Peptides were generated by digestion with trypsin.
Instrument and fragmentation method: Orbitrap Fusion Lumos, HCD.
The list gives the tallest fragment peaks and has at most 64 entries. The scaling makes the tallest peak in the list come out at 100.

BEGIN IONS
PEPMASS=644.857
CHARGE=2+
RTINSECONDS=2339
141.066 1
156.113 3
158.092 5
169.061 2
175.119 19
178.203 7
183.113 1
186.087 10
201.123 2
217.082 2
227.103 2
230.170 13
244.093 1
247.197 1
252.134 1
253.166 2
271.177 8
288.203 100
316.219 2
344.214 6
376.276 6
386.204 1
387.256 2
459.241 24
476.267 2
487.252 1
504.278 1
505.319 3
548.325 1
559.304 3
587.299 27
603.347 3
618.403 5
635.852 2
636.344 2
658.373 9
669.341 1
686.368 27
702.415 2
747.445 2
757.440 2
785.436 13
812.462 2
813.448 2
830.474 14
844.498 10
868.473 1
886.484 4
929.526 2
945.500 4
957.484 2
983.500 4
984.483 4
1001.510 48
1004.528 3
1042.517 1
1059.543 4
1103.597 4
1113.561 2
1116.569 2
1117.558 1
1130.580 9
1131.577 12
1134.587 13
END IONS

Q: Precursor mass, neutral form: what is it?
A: Taking the proton mass 1.00728 off the m/z and then multiplying by 2 gives 1287.699 Da.

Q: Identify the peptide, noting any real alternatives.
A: (+229.16)-NDQVVTDLR [99%]

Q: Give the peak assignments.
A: 175.12 y1, 288.20 y2, 504.28 y4, 603.35 y5, 702.42 y6, 830.47 y7, 945.50 y8, 344.21 b1, 459.24 b2, 587.30 b3, 686.37 b4, 785.44 b5, 886.48 b6, 1001.51 b7, 158.09 y1-NH3, 271.18 y2-NH3, 386.20 y3-NH3, 487.25 y4-NH3, 812.46 y7-H2O, 813.45 y7-NH3, 669.34 b4-NH3, 868.47 b6-H2O, 983.50 b7-H2O, 984.48 b7-NH3, 316.22 a1, 559.30 a3, 658.37 a4, 757.44 a5, 635.85 p-H2O(2+), 636.34 p-NH3(2+), 183.11 int. VT-H2O, 201.12 int. VT, 217.08 int. TD, 244.09 int. DQ, 230.17 intact tag

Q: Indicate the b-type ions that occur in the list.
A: b1, b2, b3, b4, b5, b6 and b7.

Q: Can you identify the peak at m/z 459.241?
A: The peak at m/z 459.241 is assigned to b2, which represents the first 2 residues (ND), charge 1+.

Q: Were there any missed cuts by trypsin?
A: No missed sites.

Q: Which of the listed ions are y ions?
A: y1, y2, y4, y5, y6, y7 and y8.